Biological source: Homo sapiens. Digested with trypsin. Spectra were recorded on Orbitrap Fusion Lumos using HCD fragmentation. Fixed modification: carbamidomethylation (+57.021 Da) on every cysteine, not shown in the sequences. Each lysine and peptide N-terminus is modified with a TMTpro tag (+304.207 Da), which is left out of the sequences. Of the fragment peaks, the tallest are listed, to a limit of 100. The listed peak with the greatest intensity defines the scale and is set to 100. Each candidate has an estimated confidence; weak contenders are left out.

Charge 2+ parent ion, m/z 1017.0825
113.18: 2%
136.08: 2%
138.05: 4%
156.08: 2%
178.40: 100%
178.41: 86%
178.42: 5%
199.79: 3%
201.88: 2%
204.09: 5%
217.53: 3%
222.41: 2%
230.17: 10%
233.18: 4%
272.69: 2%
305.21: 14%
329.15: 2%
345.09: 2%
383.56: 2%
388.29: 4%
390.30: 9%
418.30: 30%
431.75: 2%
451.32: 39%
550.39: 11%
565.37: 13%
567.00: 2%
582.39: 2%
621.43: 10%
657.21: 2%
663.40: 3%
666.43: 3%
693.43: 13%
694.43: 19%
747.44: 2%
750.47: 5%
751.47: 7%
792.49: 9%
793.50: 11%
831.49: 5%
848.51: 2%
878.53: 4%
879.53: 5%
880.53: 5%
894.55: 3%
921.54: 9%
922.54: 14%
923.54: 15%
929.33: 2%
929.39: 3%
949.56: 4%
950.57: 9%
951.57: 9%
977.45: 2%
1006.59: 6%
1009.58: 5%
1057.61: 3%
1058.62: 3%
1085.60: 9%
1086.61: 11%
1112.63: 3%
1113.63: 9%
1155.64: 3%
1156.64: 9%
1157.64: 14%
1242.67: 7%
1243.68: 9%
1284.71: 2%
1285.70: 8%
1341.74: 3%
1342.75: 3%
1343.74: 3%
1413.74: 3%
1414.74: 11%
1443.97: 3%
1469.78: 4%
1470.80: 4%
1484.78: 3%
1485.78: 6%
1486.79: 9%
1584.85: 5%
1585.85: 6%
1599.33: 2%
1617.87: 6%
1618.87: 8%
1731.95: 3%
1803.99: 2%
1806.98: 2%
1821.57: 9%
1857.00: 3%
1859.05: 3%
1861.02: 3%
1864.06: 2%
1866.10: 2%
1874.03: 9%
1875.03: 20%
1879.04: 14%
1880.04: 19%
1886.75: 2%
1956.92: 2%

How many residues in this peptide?
12 amino acid residues.

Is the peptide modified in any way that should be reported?
No modifications to list.

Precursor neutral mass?
The neutral mass is 2032.150 Da, from (m/z − 1.00728) × 2.

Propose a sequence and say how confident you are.
LFQVEYAQEAVK (prob. 0.99)

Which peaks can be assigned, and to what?
136.08  imm(Y)
305.21  cleaved tag
329.15  internal AQE
390.30  a1
418.30  b1
451.32  y1
550.39  y2
565.37  b2
621.43  y3
693.43  b3
750.47  y4
792.49  b4
878.53  y5
921.54  b5
949.56  y6
1112.63  y7
1155.64  b7

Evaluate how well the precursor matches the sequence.
Calculation gives m/z 1017.0818, hence an error of +0.7 ppm.